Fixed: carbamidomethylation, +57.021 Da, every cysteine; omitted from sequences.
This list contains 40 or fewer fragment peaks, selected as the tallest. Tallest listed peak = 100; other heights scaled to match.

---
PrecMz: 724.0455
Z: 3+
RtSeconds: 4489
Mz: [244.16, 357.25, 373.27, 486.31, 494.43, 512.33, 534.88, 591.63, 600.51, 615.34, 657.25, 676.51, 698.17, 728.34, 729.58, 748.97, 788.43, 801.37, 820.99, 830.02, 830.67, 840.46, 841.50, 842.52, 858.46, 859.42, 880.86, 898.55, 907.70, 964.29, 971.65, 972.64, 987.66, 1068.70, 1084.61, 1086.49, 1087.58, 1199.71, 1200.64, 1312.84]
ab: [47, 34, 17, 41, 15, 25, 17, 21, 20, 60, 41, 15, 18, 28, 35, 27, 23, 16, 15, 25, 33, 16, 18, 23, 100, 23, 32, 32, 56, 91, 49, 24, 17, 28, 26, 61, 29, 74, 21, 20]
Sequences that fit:
1. [-17.0265]-QGLETYLQAVILENEELPK (confidence 0.99)
PTMs: cyclisation to pyroglutamate on the N-terminus
Formula: C98H156N22O33
Calculated mass: 2169.1205 Da
Precursor error: -2.7 ppm
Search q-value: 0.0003
Neutral mass: 2169.115 Da
Residues the ladder does not order: Q1-E4, Y6-L7, Q8-A9, P18-K19
Identified fragments: y2 244.16, y3 357.25, y4 486.31, b9++ 494.43, b5 512.33, b10-H2O++ 534.88, b11++ 600.51, y5 615.34, b12++ or b6-H2O 657.25, y6 729.58, b7 788.43, y14-H2O++ 820.99, y14++ 830.02, y7-H2O 840.46, y7-NH3 841.50, y7 858.46, y7 isotope 859.42, y15++ 880.86, b16-H2O++ or b8-H2O 898.55, b16++ 907.70, b17++ 964.29, y8 971.65, y8 isotope 972.64, y9 1084.61, b10 1086.49, b10 isotope 1087.58, b11 1199.71, b11 isotope 1200.64, b12 1312.84

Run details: Species in the dataset: Mus musculus and Rattus norvegicus. The sample: method: Orbitrap Elite, nanoLC-MS/MS, CID top-10, positive; genotype: wild type; treatment: affinity purification with anti-GluA1-4 antibody mix. The proteins were cleaved with trypsin. Precursor fragmentation: CID. The fragment scans are low resolution (about ±0.5 m/z).